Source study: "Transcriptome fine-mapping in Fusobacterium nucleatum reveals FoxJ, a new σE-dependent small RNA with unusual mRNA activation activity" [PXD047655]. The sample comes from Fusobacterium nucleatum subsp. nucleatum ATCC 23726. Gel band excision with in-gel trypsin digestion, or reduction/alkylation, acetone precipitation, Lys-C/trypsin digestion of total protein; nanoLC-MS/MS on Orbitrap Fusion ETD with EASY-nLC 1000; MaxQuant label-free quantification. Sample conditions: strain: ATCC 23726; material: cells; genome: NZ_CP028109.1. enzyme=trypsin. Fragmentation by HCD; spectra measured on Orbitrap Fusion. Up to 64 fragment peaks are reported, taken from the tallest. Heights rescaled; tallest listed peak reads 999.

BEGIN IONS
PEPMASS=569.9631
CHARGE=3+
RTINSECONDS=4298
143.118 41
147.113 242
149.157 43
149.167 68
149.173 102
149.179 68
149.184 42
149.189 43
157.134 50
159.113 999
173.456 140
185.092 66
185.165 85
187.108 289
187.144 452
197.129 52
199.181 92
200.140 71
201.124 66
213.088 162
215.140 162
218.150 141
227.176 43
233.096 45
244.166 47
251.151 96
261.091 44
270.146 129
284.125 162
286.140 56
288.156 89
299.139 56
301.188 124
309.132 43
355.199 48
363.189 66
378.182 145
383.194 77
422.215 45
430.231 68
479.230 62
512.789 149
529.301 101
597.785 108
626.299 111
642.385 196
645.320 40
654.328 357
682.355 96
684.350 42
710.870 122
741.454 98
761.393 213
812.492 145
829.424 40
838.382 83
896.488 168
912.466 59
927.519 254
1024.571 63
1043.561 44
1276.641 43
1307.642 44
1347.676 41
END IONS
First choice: SVTIIAREPDFTC(cam)AK, 99%
Molecular formula: C74H122N20O24S | Calculated monoisotopic mass: 1706.8662 Da | Error: +0.8 ppm | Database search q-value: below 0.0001 | Order taken from the database: S1-V2, A6-E8, P9-D10
Identified fragments:
m/z 147.11: y1
m/z 218.15: y2
m/z 378.18: y3
m/z 479.23: y4
m/z 626.30: y5
m/z 838.38: y7
m/z 597.79: y10^2
m/z 1307.64: y11
m/z 654.33: y11^2
m/z 710.87: y12^2
m/z 761.39: y13^2
m/z 187.11: b2
m/z 288.16: b3
m/z 200.14: y2-18
m/z 201.12: y2-17
m/z 645.32: y11-18^2
m/z 270.15: b3-18
m/z 159.11: a2
m/z 185.09: int. PD-28
m/z 187.14: int. TI-28
m/z 197.13: int. TI-18
m/z 199.18: int. II-28
m/z 213.09: int. PD
m/z 215.14: int. TI
m/z 227.18: int. II